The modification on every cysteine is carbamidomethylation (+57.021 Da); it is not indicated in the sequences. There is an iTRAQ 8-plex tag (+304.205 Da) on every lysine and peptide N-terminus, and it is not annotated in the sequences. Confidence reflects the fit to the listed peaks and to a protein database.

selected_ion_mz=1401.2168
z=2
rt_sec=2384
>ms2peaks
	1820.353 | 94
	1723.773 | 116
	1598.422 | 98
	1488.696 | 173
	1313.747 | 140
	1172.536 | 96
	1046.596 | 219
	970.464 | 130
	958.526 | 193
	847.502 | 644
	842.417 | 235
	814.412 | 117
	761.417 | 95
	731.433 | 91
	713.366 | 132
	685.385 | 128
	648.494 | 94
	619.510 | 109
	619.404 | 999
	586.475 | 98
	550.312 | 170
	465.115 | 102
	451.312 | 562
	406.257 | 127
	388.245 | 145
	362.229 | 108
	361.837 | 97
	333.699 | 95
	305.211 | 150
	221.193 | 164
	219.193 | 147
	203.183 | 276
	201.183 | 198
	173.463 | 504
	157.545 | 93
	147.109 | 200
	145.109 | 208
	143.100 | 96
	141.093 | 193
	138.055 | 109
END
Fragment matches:
* 619.404 = y3
* 847.502 = y5
* 451.312 = y1
* 842.417 = b5
* 1046.596 = y7
* 958.526 = y6-NH3
* 1488.696 = b11
* 550.312 = b3
* 305.211 = cleaved tag
* 1313.747 = y10
* 713.366 = b4
* 970.464 = b6
* 406.257 = b1
* 1172.536 = b8
Call: TSGYEQSDTSQPAVAQPMPAK
Confidence in the match: very high
Other contenders: none
Modifications: only the fixed ones | Theoretical neutral mass: 2800.4163 Da | Precursor error: +1.0 ppm | Bond coverage: 11 of 20 | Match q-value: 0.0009 | Precursor neutral mass: 2800.419 Da | Residues the ladder does not order: S2-G3, S7-D8, T9-Q11, P12-V14, A15-Q16, P17-M18, P19-A20

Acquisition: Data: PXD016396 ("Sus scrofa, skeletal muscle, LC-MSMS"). The specimen is from Sus scrofa domesticus. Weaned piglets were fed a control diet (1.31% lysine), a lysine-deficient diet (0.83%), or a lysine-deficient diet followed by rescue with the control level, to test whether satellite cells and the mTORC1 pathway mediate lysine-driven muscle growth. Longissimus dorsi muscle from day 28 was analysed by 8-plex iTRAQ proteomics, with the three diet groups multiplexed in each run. The sample: run type: fraction series; strain: Duroc x Landrace x Large White crossbred; material: longissimus dorsi skeletal muscle; multiplexed diets: control (1.31% lysine), lysine deficiency (0.83% lysine), lysine rescue, pooled reference; fraction: 10. Digestion protease: trypsin. MS instrument: Orbitrap Fusion | fragmentation: HCD.